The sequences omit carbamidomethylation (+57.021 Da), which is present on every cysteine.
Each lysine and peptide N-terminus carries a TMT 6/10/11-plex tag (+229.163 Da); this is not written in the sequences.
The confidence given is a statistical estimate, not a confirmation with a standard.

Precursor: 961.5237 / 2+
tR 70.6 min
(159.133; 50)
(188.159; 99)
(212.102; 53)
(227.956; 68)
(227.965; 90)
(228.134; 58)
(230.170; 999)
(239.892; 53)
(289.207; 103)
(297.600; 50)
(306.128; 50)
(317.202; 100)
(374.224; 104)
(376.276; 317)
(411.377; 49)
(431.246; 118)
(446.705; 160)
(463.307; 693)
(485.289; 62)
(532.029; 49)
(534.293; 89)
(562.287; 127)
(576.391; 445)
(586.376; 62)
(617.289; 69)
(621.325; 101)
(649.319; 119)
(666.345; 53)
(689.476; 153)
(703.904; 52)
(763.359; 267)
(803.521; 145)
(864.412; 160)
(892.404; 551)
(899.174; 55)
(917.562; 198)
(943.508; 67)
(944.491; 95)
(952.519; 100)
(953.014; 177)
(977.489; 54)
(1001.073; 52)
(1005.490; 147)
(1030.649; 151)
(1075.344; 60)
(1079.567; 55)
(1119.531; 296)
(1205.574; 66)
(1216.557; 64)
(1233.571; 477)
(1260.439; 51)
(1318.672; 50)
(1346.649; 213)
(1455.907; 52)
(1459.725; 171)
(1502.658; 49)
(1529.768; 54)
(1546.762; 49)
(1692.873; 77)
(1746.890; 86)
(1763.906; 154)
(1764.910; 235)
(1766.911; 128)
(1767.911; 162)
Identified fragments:
| m/z | ion |
|---|---|
| 376.276 | y1 +K |
| 463.307 | y2 +S |
| 576.391 | y3 +I |
| 689.476 | y4 +I |
| 803.521 | y5 +N |
| 917.562 | y6 +N |
| 1030.649 | y7 +L |
| 317.202 | b1 +S |
| 374.224 | b2 +G |
| 431.246 | b3 +G |
| 562.287 | b4 +M |
| 649.319 | b5 +S |
| 763.359 | b6 +N |
| 892.404 | b7 +E |
| 1005.490 | b8 +L |
| 1119.531 | b9 +N |
| 1233.571 | b10 +N |
| 1346.649 | b11 +I |
| 1459.725 | b12 +I |
| 1546.762 | b13 +S |
| 1216.557 | b10-NH3 |
| 289.207 | a1 |
| 534.293 | a4 |
| 621.325 | a5 |
| 864.412 | a7 |
| 977.489 | a8 |
| 1205.574 | a10 |
| 1318.672 | a11 |
| 952.519 | prec-H2O^2 |
| 953.014 | prec-NH3^2 |
| 228.134 | internal LN |
| 230.170 | tag ion |
Proposed sequence: SGGMSNELNNIISK
Chance of being right: 99%
Monoisotopic mass: 1921.0345 Da
Explained intensity: 73%
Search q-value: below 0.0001
Neutral mass: 1921.033 Da
Order taken from the database: none

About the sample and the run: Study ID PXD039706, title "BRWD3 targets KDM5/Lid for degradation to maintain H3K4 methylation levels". The material is from Drosophila melanogaster. Experimental condition: material: embryos; time: 18-24 h after egg laying; extract: anti-HA immunoprecipitation; mixed conditions: BRWD3-HA IP and Oregon-R control IP, 3 replicates each. Protease used: trypsin. Which instrument and fragmentation? Orbitrap Fusion and HCD.